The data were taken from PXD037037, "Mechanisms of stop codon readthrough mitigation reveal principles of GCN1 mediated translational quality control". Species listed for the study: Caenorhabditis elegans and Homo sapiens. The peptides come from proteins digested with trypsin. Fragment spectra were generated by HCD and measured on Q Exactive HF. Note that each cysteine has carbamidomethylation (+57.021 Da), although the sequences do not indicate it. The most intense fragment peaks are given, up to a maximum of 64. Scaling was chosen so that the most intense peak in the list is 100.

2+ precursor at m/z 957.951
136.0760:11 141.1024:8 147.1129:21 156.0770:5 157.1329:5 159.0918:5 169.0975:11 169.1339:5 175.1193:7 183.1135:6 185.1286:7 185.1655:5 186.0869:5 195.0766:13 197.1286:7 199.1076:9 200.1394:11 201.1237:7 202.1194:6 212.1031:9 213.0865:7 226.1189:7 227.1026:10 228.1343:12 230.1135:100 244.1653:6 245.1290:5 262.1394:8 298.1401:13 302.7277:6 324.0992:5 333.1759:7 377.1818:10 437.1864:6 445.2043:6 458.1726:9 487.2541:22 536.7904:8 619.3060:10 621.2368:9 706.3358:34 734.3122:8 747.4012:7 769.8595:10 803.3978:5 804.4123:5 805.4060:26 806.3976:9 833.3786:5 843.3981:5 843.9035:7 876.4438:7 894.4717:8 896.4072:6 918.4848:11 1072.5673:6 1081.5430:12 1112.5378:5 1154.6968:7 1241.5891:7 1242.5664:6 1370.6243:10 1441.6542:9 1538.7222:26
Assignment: TQFPAECYIVSGTQADK
Chance of being right: 0.99
Alternatives: none found
Formula: C83H127N21O29S; Backbone bonds with an ion: 13 of 16; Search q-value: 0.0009; Source protein: Glutamate-rich WD repeat-containing protein 1 (grwd-1, Q9N393); Location: 91-107
Annotated peaks: 136.0760: imm Y; 141.1024: internal PA-CO; 147.1129: y1; 169.0975: internal PA; 202.1194: a2; 212.1031: b2-H2O; 213.0865: b2-NH3; 230.1135: b2; 245.1290: internal FP; 262.1394: y2; 298.1401: internal PAE; 324.0992: internal CY; 333.1759: y3; 377.1818: b3; 437.1864: internal CYI; 445.2043: internal FPAE; 458.1726: internal PAEC; 619.3060: y6; 621.2368: internal PAECY; 706.3358: y7; 734.3122: internal PAECYI; 769.8595: y14²⁺; 805.4060: y8; 843.3981: y15²⁺; 843.9035: y15²⁺ iso1; 918.4848: y9; 1081.5430: y10; 1241.5891: y11; 1370.6243: y12; 1441.6542: y13; 1538.7222: y14